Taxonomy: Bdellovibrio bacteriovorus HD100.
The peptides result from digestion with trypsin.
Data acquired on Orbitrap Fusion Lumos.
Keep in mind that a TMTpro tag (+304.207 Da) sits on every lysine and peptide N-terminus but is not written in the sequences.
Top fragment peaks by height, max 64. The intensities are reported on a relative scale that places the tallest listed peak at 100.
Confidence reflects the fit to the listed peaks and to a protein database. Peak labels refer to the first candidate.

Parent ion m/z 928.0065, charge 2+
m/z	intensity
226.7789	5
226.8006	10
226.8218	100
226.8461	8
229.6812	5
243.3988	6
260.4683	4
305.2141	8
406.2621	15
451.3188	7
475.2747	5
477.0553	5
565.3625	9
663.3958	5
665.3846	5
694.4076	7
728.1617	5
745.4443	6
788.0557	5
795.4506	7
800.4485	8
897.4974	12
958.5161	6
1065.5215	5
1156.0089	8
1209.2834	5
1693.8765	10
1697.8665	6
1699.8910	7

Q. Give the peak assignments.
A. 451.3188 [y1+]; 565.3625 [y2+]; 694.4076 [y3+]; 795.4506 [y4+]; 958.5161 [y5+]; 406.2621 [b1+]; 663.3958 [b4+]; 897.4974 [b6+]; 305.2141 [intact tag]

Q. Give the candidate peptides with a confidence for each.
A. TIGSAYYTENK (99%)

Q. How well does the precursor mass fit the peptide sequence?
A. The error is -1.9 ppm relative to the theoretical m/z of 928.0083.

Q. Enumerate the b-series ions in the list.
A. b1, b4 and b6.

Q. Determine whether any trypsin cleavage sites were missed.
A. The peptide contains none.